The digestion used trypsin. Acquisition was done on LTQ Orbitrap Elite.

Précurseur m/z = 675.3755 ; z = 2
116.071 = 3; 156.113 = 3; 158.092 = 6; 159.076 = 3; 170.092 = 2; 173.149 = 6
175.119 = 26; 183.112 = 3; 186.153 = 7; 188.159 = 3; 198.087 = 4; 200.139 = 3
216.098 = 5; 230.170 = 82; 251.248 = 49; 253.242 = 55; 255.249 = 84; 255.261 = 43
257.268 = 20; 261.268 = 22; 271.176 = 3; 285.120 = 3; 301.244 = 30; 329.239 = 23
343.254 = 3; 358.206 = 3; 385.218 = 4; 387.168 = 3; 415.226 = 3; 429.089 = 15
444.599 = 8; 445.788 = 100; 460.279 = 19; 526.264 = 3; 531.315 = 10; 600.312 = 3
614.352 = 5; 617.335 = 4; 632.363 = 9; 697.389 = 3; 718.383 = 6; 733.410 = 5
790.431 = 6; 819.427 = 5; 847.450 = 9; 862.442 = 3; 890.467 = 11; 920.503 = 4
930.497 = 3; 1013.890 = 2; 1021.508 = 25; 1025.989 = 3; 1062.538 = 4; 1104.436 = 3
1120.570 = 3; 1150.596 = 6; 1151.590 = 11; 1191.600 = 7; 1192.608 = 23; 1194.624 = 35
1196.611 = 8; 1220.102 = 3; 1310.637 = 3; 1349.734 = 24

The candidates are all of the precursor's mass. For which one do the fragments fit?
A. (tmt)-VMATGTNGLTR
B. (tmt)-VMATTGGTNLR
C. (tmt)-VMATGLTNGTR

B, (tmt)-VMATTGGTNLR.

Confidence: secure
Fragment annotation: {"whole tag": 230.170, "a1": 301.244, "y1": 175.119, "y10": 1021.508, "parent": 1349.734, "b1": 329.239, "b2": 460.279, "y9": 890.467, "b3": 531.315, "b7": 847.450, "b4": 632.363, "b6": 790.431, "y7": 718.383, "y1-NH3": 158.092, "TGG internal": 216.098, "b4-H2O": 614.352, "y8": 819.427, "b5": 733.410, "y3-NH3": 385.218, "TGG-H2O internal": 198.087, "y6": 617.335, "b9": 1062.538, "y6-NH3": 600.312, "b8-H2O": 930.497, "y2-NH3": 271.176}